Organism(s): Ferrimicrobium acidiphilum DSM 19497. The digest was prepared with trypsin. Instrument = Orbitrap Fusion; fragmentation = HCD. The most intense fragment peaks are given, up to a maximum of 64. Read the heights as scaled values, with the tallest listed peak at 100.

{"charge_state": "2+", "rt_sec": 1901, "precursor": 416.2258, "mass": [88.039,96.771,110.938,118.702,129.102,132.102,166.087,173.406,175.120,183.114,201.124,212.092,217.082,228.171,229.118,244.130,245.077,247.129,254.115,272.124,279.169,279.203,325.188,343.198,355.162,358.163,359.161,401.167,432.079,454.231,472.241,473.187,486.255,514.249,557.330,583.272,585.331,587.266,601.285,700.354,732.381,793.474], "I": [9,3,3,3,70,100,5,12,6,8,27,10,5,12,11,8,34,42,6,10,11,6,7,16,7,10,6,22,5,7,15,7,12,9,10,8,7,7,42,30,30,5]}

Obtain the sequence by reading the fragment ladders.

The precursor's neutral mass is 830.437 Da, given m/z 416.2258 and charge 2+.

y ladder, starting at 19.018 for water plus a proton, read from the C-terminus:
y1 132.102: +113.084 = L/I
y2 247.129: +115.027 = D
y? 732.381: +485.252 = a gap, not read here
The last y ion falls 99.06 short of MH+, which corresponds to V

b-ion ladder, read starting at the N-terminus, from a single proton (1.007):
b2 228.171: +227.164 = a gap consistent with K + V
b3 343.198: +115.027 = D
b4 472.241: +129.043 = E
b5 585.331: +113.090 = L/I
b6 700.354: +115.023 = D
Gap between the last b ion and the whole peptide (MH+, less water): 113.08 = L/I

Joining the ladders at b 228.171 and y 732.381: 128.10 = K

VKDELDL matches; calculated mass 830.439 Da. Telling L from I takes more than these masses.

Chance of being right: 98%
Interpreted peaks: {"88.039": "imm(D)", "132.102": "y1", "217.082": "internal DE-CO", "228.171": "b2", "229.118": "y2-H2O", "244.130": "internal KD", "245.077": "internal DE", "247.129": "y2", "325.188": "b3-H2O", "343.198": "b3", "358.163": "internal DEL", "454.231": "b4-H2O", "472.241": "b4", "473.187": "internal DELD", "486.255": "internal KDEL", "557.330": "a5", "585.331": "b5", "700.354": "b6", "732.381": "y6"}